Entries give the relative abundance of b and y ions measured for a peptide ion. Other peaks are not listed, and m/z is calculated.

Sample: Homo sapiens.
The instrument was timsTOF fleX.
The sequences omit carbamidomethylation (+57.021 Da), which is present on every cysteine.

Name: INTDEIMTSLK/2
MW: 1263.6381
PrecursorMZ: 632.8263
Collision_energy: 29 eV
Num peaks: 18
228.134 212 b2
260.197 102 y2
329.182 151 b3
347.229 356 y3
444.209 142 b4
448.277 399 y4
573.251 220 b5
579.317 692 y5
686.336 173 b6
692.401 334 y6
817.376 159 b7
821.444 403 y7
918.424 122 b8
936.471 625 y8
1005.456 61 b9
1037.518 999 y9
1118.540 94 b10
1151.561 407 y10

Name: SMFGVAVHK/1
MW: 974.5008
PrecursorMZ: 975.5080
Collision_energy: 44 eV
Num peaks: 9
284.172 523 y2
383.240 514 y3
454.277 887 y4
522.238 812 b5
593.275 999 b6
610.367 84 y6
692.344 654 b7
757.436 710 y7
829.403 168 b8

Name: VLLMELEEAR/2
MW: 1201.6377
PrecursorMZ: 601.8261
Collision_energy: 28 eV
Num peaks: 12
213.160 728 b2
326.244 409 b3
375.199 403 y3
457.284 60 b4
504.241 355 y4
586.327 205 b5
617.325 108 y5
699.411 337 b6
746.368 644 y6
877.408 512 y7
990.492 999 y8
1103.577 355 y9

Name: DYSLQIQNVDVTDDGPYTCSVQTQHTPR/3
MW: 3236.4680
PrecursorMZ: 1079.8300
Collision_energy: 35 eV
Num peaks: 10
479.214 310 b4
607.272 582 b5
720.356 679 b6
816.383 999 y14^2+
848.415 359 b7
981.934 504 y17^2+
1031.468 194 y18^2+
1061.526 640 b9
1176.553 252 b10
1195.537 553 y21^2+

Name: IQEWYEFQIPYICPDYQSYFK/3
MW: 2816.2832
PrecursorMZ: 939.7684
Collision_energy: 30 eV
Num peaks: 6
849.378 425 b6
984.964 739 y15^2+
1049.485 747 y16^2+
1124.505 999 b8
1237.589 795 b9
1352.607 732 y20^2+

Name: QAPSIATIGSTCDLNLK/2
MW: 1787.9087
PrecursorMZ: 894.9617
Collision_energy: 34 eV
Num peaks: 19
374.240 583 y3
384.188 677 b4
487.324 468 y4
497.272 801 b5
568.309 645 b6
669.357 583 b7
762.381 624 y6
782.441 510 b8
839.462 687 b9
863.429 895 y7
950.461 281 y8
1007.483 999 y9
1120.567 302 y10
1187.573 427 b12
1221.614 395 y11
1292.651 666 y12
1405.736 187 y13
1492.768 198 y14
1589.820 229 y15

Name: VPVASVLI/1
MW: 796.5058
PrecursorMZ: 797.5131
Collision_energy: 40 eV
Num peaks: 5
367.234 620 b4
454.266 850 b5
553.334 999 b6
666.419 471 b7
698.445 402 y7

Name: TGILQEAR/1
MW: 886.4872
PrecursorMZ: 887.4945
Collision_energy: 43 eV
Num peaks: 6
272.160 999 b3
385.245 899 b4
503.257 410 y4
616.341 529 y5
642.346 360 b6
713.383 559 b7

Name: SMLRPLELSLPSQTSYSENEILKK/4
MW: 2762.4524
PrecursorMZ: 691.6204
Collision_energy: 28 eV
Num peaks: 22
275.208 228 y2
414.226 294 b7^2+
470.768 274 b8^2+
488.265 159 b4
501.376 150 y4
514.284 254 b9^2+
562.303 326 y9^2+
570.826 185 b10^2+
656.343 292 y11^2+
698.402 133 b6
720.372 217 y12^2+
763.888 303 y13^2+
812.415 999 y14^2+
827.444 141 b7
868.957 292 y15^2+
912.473 300 y16^2+
940.528 139 b8
969.015 225 y17^2+
1027.560 228 b9
1123.599 115 y9
1140.645 26 b10
1210.631 87 y10